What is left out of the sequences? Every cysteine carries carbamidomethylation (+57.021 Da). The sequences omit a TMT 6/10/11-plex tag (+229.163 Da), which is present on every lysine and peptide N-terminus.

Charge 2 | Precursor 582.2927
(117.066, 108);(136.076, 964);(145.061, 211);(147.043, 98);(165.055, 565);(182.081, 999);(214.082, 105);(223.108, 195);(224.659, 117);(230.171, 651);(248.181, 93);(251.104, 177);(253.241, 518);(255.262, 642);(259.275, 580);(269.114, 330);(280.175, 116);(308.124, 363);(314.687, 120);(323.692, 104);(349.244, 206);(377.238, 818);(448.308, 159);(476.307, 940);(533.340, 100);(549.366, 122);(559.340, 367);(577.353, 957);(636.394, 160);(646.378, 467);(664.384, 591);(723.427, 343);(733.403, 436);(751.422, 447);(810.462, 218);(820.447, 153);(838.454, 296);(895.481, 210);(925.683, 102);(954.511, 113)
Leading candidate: FVTSSSGSY (99%)
Mods: only the fixed ones
Precursor mass error: -0.1 ppm
Share of listed intensity explained: 73%
Bond coverage: 8 of 8
Organism: Mus musculus
Cleavage: one end was not made by the enzyme
Peak assignments: y1 (182.081), y2 (269.114), b1 (377.238), b2 (476.307), b3 (577.353), b4 (664.384), b5 (751.422), b6 (838.454), b7 (895.481), y2-H2O (251.104), y3-H2O (308.124), b3-H2O (559.340), b4-H2O (646.378), b5-H2O (733.403), b6-H2O (820.447), a1 (349.244), a2 (448.308), a3 (549.366), a4 (636.394), a5 (723.427), internal SG-CO (117.066), internal SG (145.061), immonium Y (136.076), cleaved tag (230.171)

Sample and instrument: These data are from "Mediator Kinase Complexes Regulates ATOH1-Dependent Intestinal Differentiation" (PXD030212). The sample originates from Mus musculus. The digest was prepared with trypsin. Instrument | Orbitrap Exploris 480.